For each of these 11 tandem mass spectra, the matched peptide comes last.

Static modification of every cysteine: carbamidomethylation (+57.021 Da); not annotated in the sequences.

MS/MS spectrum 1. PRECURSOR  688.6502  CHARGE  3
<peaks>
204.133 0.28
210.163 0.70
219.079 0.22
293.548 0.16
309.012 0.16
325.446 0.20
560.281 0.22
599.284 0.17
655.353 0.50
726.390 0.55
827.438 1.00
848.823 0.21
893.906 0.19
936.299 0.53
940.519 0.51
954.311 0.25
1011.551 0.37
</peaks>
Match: M(+15.99)AM(+15.99)NDEETVALTAGGHTVGK (90%)
Identified fragments: 204.13 y2; 219.08 b2; 655.35 y7; 726.39 y8; 827.44 y9; 936.30 b8-H2O; 940.52 y10; 954.31 b8; 1011.55 y11

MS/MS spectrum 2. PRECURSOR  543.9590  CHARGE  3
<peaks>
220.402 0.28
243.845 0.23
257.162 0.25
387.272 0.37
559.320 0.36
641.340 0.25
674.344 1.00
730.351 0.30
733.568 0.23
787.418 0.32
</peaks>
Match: AAGCKLEILDGDIVR (90%)
Identified fragments: 257.16 y2-NH3; 387.27 y3; 559.32 y5; 674.34 y6; 730.35 b7; 787.42 y7

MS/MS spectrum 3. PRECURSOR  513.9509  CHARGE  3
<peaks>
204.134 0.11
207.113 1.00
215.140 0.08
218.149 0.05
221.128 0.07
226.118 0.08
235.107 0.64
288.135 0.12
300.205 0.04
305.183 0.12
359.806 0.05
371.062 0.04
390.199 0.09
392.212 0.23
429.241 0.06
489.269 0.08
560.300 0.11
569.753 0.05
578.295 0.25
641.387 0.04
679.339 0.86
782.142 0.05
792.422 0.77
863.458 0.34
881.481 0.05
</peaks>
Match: EKPQIGEVVAVGEGK (90%)
Identified fragments: 204.13 y2; 390.20 y4; 489.27 y5; 560.30 y6; 863.46 b8-H2O; 881.48 b8

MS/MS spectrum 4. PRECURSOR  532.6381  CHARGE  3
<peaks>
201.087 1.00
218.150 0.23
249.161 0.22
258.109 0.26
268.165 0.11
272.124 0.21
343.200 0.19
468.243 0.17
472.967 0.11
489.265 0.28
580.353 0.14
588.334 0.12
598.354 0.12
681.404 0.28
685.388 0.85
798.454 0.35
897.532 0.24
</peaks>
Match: AEAEGLKVLPVAEAAK (90%)
Identified fragments: 201.09 b2; 218.15 y2; 258.11 int. AEG; 268.17 int. PVA; 272.12 b3; 343.20 y7++; 468.24 int. PVAEA; 489.27 y5; 588.33 y6; 685.39 y7; 798.45 precursor++; 897.53 y9

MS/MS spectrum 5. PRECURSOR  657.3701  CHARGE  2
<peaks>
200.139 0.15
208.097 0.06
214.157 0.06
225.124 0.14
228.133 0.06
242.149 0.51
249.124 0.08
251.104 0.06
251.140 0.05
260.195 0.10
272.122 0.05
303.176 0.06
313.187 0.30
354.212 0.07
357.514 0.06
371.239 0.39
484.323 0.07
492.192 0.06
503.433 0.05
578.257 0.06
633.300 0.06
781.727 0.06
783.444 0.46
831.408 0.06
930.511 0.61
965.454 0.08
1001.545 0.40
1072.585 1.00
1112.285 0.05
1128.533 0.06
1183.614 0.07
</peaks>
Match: LQAAFGNQIPVR (99%)
Identified fragments: 214.16 a2; 225.12 b2-NH3; 242.15 b2; 313.19 b3; 354.21 y3-NH3; 371.24 y3; 484.32 y4; 783.44 y7; 930.51 y8; 1001.55 y9; 1072.59 y10; 1183.61 y11-NH3

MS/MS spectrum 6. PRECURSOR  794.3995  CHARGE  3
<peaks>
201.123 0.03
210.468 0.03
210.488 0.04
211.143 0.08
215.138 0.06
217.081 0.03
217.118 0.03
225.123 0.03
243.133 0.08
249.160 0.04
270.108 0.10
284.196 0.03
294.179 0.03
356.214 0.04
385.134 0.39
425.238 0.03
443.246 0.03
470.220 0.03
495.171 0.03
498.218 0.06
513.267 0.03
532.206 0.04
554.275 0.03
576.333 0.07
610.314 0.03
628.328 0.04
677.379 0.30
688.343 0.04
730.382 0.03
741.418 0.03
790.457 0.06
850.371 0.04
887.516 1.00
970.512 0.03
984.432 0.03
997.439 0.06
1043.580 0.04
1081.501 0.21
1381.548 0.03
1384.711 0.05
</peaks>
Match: ELLSEYDFPGDDIPITTGSALK (90%)
Identified fragments: 201.12 y4-NH3++; 211.14 int. IP; 215.14 a2; 217.08 int. SE; 225.12 b2-H2O; 243.13 b2; 270.11 int. PGD; 356.21 b3; 385.13 int. PGDD; 425.24 b4-H2O; 443.25 b4; 495.17 int. SEYD; 498.22 int. PGDDI; 554.28 b5-H2O; 576.33 y6; 677.38 y7; 790.46 y8; 850.37 b7; 887.52 y9; 997.44 b8; 1381.55 b12; 1384.71 y14

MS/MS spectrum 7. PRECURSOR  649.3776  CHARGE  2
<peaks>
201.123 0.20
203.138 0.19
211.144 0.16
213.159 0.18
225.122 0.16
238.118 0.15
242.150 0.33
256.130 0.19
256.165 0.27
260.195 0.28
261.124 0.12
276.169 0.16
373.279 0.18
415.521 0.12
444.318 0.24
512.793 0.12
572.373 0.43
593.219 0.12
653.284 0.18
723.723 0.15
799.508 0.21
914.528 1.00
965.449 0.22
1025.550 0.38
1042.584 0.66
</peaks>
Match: AAIQDNLQALLK (99%)
Identified fragments: 242.15 int. IQ; 256.17 b3; 260.20 y2; 373.28 y3; 444.32 y4; 512.79 y9-H2O++; 572.37 y5; 799.51 y7; 914.53 y8; 1025.55 y9-NH3; 1042.58 y9

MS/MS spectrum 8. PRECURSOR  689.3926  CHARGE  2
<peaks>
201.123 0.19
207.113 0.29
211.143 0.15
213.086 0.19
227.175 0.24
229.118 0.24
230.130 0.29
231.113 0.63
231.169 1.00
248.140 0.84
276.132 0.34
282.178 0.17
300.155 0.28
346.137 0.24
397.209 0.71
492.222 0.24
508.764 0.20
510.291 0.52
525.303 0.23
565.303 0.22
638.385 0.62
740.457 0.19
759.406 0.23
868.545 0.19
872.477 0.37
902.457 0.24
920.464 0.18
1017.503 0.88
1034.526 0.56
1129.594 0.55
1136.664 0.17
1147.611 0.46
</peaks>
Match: QFSFKPLADLLV (90%)
Identified fragments: 201.12 int. DL-CO; 211.14 int. PL; 227.18 int. LL; 229.12 int. DL; 231.17 y2; 248.14 a2; 276.13 b2; 282.18 int. PLA; 300.16 int. LAD; 346.14 b3-NH3; 397.21 int. PLAD; 492.22 b4-H2O; 508.76 b9-H2O++; 510.29 int. PLADL; 565.30 b10-H2O++; 740.46 y7; 868.55 y8; 1017.50 b9-NH3; 1034.53 b9; 1129.59 b10-H2O; 1147.61 b10

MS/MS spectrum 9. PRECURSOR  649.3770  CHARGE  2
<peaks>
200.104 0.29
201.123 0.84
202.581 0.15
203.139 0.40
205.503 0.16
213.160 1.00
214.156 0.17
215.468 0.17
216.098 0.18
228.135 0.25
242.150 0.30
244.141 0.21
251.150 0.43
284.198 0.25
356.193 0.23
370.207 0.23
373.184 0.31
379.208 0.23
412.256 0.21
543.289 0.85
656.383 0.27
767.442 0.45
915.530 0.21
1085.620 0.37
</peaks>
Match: VLAQVQQLQSLA (90%)
Identified fragments: 203.14 y2; 213.16 b2; 284.20 b3; 356.19 int. QVQ; 370.21 int. QQL; 412.26 b4; 767.44 b7

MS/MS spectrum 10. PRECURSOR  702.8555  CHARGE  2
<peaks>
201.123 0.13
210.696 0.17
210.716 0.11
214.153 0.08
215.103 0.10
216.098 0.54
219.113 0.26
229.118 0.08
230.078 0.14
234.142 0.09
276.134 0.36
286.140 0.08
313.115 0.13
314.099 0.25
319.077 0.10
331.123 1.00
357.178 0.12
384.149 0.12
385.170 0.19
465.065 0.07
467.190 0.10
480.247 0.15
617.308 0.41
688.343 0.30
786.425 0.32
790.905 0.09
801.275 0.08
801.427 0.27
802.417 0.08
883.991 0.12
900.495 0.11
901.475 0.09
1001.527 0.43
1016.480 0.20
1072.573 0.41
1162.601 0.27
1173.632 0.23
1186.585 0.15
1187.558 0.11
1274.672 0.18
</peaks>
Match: FAGIDDPATLEQK (90%)
Identified fragments: 219.11 b2; 276.13 b3; 786.43 y7; 901.48 y8; 1016.48 y9; 1186.59 y11

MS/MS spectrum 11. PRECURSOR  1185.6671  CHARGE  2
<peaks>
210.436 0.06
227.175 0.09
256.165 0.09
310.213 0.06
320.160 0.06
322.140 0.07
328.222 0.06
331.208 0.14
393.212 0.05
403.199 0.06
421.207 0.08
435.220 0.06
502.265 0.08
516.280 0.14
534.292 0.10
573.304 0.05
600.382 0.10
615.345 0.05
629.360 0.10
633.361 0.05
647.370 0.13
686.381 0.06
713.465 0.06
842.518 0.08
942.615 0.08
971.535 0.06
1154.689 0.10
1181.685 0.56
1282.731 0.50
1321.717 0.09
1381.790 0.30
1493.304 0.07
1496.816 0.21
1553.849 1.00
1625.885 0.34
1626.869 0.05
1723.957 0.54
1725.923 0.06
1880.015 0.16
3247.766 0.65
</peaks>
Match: LITYGVVAGDVTPIEEIGLVGVR (99%)
Identified fragments: 227.18 b2; 256.17 int. GVV; 310.21 b3-H2O; 320.16 int. YGV; 322.14 int. TYG; 328.22 b3; 331.21 y3; 421.21 int. TYGV; 435.22 int. ITYG; 600.38 y6; 629.36 b6-H2O; 633.36 y12-NH3++; 647.37 b6; 713.47 y7; 1181.69 y11; 1282.73 y12; 1381.79 y13; 1496.82 y14; 1553.85 y15; 1723.96 y17

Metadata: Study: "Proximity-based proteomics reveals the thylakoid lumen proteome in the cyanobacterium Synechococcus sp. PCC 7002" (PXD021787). Organisms in this study: Synechococcus sp. and Picosynechococcus sp. PCC 7002. Proteolytic enzyme: trypsin. The mass spectrometer used for acquisition was Q Exactive HF-X. Where isotope peaks gave a fragment's charge, it was converted to its singly charged m/z.